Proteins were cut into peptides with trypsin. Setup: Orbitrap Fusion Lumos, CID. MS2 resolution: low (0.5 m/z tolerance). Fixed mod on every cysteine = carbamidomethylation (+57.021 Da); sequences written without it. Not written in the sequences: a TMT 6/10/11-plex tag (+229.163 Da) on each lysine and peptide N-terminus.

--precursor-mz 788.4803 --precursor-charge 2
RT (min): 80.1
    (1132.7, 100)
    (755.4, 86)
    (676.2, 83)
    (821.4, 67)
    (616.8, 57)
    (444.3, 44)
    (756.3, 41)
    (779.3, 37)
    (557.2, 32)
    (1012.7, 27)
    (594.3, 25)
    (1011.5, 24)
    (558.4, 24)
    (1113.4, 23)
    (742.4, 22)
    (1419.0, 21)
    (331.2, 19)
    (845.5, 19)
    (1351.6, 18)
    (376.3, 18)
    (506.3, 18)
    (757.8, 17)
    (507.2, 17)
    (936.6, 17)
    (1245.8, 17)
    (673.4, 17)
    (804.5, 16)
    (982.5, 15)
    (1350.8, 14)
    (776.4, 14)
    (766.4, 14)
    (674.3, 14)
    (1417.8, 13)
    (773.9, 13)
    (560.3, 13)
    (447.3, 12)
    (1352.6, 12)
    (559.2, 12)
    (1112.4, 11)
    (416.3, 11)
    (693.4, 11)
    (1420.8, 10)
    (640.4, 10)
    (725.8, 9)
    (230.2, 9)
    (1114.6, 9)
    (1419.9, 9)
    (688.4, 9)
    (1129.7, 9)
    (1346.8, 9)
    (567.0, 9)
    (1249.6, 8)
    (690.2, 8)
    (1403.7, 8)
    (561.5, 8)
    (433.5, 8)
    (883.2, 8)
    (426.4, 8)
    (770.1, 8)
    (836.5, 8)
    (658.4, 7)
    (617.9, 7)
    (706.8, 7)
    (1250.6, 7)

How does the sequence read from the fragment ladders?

For the precursor at m/z 788.4803 in charge state 2+, the neutral mass is 1574.946 Da.

The y series is read from the C-terminus and starts from water plus a proton (19.018):
y1 376.3: +357.3 = K(+229.16)
y2 447.3: +71.0 = A
y3 594.3: +147.0 = F
y4 693.4: +99.1 = V
y5 821.4: +128.0 = Q
y6 936.6: +115.2 = D
y8 1132.7: +196.1 = a gap (could be P + V, in either order)
y9 1245.8: +113.1 = L/I
Difference between MH+ and the last y ion: 330.2 = T with the terminal +229.16

b ladder, starting at 1.007 for a proton, read from the N-terminus:
b1 331.2: +330.2 = T with the terminal +229.16
b2 444.3: +113.1 = L/I
b4 640.4: +196.1 = a gap (could be P + V, in either order)
b5 755.4: +115.0 = D
b7 982.5: +227.1 = a gap (could be A + R, or L/I + N, or Q + V, in either order)
b8 1129.7: +147.2 = F
MH+ minus water minus the last b ion: 428.2 = a gap (could be A + K(+229.16), in either order)

The steps fix TL[196.1]DQVFAK, where a mass stands for residues that they leave open. Each L may be isoleucine.

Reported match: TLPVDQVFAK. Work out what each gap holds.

196.1 = PV (calculated 196.121)
The whole peptide comes to 1574.944 Da, against 1574.946 measured.

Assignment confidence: almost certain
Marked peaks:
1132.7 → y8
755.4 → b5
821.4 → y5
444.3 → b2
756.3 → b5+i
779.3 → precursor-18^2
594.3 → y3
331.2 → b1
376.3 → y1
936.6 → y6
1245.8 → y9
804.5 → y5-17
982.5 → b7
447.3 → y2
416.3 → a2
693.4 → y4
640.4 → b4
1129.7 → b8
567.0 → y8^2
426.4 → b2-18